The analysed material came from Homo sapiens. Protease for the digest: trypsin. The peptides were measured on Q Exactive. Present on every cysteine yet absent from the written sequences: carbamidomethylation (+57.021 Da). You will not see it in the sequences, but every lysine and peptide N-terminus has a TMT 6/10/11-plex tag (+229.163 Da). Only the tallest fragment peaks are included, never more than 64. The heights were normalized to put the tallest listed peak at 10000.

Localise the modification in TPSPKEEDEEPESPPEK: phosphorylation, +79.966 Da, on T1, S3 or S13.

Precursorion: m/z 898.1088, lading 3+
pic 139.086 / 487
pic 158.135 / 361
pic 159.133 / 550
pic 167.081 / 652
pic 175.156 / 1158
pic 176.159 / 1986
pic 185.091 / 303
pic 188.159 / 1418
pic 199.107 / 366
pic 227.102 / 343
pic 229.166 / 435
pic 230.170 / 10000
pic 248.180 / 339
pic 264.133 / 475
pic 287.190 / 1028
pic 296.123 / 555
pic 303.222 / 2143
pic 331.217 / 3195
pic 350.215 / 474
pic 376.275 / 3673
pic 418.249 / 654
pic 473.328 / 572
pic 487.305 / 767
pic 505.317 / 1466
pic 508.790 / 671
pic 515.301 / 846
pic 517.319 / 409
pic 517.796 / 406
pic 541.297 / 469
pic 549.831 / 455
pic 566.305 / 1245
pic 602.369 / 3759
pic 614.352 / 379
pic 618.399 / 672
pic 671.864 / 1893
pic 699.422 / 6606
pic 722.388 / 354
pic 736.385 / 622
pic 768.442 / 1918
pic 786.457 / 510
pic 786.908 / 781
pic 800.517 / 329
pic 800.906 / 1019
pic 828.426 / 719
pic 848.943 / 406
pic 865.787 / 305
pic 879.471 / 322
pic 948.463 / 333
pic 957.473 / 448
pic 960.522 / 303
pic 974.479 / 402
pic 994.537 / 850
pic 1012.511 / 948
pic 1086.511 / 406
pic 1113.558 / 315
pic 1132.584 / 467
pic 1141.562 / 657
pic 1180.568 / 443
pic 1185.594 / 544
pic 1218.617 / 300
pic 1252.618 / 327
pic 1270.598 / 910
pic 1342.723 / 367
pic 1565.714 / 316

For b_3 at 515.301, b_8²⁺ at 671.864 and b_10²⁺ at 800.906, S13 gives a match and placement on S3 gives none. The ions b_1 at 331.217, b_8²⁺ at 671.864 and b_10²⁺ at 800.906 fit S13 and not T1. S13 is the modified position, so the peptide reads TPSPKEEDEEPES(+79.97)PPEK.

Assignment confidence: 0.99
Peaks accounted for: 376.275 is y_1 +K, 505.317 is y_2 +E, 602.369 is y_3 +P, 699.422 is y_4 +P, 350.215 is y_4²⁺, 331.217 is b_1 +T, 515.301 is b_3 +PS, 549.831 is b_6²⁺ +PKE, 614.352 is b_7²⁺ +E, 1342.723 is b_8 +D, 671.864 is b_8²⁺, 736.385 is b_9²⁺ +E, 800.906 is b_10²⁺ +E, 768.442 is y_5-H3PO4, 994.537 is y_7-H3PO4, 1252.618 is y_9-H3PO4, 948.463 is b_13-H3PO4²⁺, 303.222 is a_1, 487.305 is a_3, 167.081 is int. PS-H2O, 185.091 is int. PS, 199.107 is int. EP-CO, 227.102 is int. EP, 828.426 is int. PKEED, 957.473 is int. PKEEDE, 230.170 is intact tag